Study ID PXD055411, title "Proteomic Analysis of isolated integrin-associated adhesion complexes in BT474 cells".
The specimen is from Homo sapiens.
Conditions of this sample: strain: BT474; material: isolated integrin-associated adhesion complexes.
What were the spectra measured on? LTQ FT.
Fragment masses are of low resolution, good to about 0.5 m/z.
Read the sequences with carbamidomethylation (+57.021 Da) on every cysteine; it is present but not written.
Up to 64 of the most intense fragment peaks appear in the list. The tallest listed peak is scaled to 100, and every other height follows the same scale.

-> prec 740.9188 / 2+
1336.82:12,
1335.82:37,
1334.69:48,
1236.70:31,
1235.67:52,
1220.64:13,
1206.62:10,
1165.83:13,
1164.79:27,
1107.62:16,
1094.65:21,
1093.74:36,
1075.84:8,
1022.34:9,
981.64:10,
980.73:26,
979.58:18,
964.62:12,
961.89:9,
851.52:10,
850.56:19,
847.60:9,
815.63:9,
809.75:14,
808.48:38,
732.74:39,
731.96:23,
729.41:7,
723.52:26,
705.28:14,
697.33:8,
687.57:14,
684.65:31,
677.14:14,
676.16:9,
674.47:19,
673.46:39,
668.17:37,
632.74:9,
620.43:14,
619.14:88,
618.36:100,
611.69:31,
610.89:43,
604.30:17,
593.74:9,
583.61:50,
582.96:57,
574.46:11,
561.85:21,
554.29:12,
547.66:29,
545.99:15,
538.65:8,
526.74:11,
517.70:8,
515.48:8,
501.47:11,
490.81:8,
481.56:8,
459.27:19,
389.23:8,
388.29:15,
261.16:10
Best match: KLM[Oxidation]VVLS[Phospho]LIAAAR [45%]; alternatively SLQHQEKQKLNK [10%]
Observed mass: 1479.823 Da
Explained peaks (best match):
- 388.29: y4
- 501.47: y5
- 582.96: b10^2
- 618.36: b11^2
- 620.43: y11^2
- 677.14: y12^2
- 731.96: precursor-H2O^2
- 850.56: b7-NH3
- 851.52: b7-NH3 isotope
- 980.73: b8
- 981.64: b8 isotope
- 1093.74: b9
- 1094.65: b9 isotope
- 1164.79: b10
- 1165.83: b10 isotope
- 1235.67: b11
- 1236.70: b11 isotope